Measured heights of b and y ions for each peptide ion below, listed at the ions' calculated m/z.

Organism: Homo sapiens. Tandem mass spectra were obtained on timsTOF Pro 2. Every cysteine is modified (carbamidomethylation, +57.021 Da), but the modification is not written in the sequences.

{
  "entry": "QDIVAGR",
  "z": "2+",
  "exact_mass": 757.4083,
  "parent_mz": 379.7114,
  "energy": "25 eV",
  "msms": [[232.140, 47.71, "y2"], [303.178, 54.15, "y3"], [402.246, 100.00, "y4"], [456.245, 32.10, "b4"], [515.330, 42.21, "y5"], [630.357, 37.62, "y6"]]
}

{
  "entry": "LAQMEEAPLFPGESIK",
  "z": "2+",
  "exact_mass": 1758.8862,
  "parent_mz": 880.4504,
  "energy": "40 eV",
  "msms": [[313.187, 52.93, "b3"], [347.229, 15.69, "y3"], [444.228, 24.84, "b4"], [476.271, 16.35, "y4"], [533.293, 46.41, "y5"], [573.270, 33.33, "b5"], [630.346, 100.00, "y6"], [702.313, 25.49, "b6"], [773.350, 56.20, "b7"], [777.414, 26.81, "y7"], [870.403, 23.54, "b8"], [890.498, 24.84, "y8"], [983.487, 32.69, "b9"], [987.551, 86.28, "y9"], [1058.588, 13.07, "y10"], [1130.555, 35.30, "b10"], [1187.631, 24.18, "y11"], [1316.673, 18.96, "y12"], [1447.714, 7.84, "y13"]]
}

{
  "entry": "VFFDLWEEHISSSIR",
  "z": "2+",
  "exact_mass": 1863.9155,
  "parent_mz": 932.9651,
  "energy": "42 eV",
  "msms": [[247.144, 98.14, "b2"], [462.267, 68.51, "y4"], [509.239, 85.21, "b4"], [549.299, 100.00, "y5"], [622.324, 83.35, "b5"], [662.383, 44.43, "y6"], [799.442, 20.37, "y7"], [808.403, 42.60, "b6"], [928.485, 50.00, "y8"], [937.445, 18.52, "b7"], [1057.527, 72.22, "y9"]]
}

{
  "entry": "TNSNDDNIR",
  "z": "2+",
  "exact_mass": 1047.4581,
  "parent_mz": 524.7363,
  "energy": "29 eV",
  "msms": [[216.098, 26.34, "b2"], [288.203, 9.58, "y2"], [303.130, 11.68, "b3"], [402.246, 28.74, "y3"], [517.273, 41.02, "y4"], [532.200, 16.16, "b5"], [632.300, 51.81, "y5"], [647.227, 3.29, "b6"], [746.343, 59.57, "y6"], [833.375, 100.00, "y7"], [947.418, 16.77, "y8"]]
}

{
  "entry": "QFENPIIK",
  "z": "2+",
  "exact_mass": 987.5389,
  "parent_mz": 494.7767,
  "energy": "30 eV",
  "msms": [[260.197, 83.35, "y2"], [276.134, 31.25, "b2"], [373.281, 11.46, "y3"], [405.177, 22.91, "b3"], [470.334, 100.00, "y4"], [519.220, 53.12, "b4"], [584.377, 67.72, "y5"], [616.273, 21.88, "b5"], [713.419, 31.25, "y6"], [729.357, 26.05, "b6"], [860.488, 25.00, "y7"]]
}